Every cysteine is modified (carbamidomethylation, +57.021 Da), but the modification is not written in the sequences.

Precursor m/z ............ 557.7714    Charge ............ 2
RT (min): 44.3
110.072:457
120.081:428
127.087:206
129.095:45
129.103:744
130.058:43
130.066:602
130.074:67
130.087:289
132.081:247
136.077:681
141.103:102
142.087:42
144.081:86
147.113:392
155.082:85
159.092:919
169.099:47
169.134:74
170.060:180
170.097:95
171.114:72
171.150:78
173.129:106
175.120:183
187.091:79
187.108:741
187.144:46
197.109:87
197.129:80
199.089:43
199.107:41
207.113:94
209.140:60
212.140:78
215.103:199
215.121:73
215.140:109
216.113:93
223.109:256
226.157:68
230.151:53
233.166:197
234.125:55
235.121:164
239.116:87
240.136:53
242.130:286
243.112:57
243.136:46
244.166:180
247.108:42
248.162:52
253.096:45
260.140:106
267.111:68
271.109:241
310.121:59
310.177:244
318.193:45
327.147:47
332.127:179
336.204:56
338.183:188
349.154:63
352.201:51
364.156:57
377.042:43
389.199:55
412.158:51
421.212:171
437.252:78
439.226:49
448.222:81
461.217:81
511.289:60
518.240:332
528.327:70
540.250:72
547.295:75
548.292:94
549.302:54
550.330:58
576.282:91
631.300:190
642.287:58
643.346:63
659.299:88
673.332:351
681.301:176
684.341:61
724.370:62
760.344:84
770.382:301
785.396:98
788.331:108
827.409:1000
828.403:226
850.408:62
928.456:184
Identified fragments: y1 at 147.113; y2 at 310.177; y3 at 439.226; y4 at 576.282; y5 at 673.332; y6 at 770.382; y7 at 827.409; y8 at 928.456; y1-H2O at 129.103; y1-NH3 at 130.087; y3-H2O at 421.212; b3-H2O at 327.147; a2 at 260.140; int PPHE at 461.217; H immonium at 110.072; Y immonium at 136.077; W immonium at 159.092
Proposed sequence: WTGPPHEYK - 0.99
PTMs: none; Molecular formula: C53H71N13O14; Monoisotopic mass: 1113.5243 Da; Mass error: +3.5 ppm; Explained intensity: 39%; Cleavages seen: 8 of 8; Organism: Homo sapiens; Neutral mass: 1113.528 Da

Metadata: Sample organism: Homo sapiens. MS2 fragmentation method: HCD.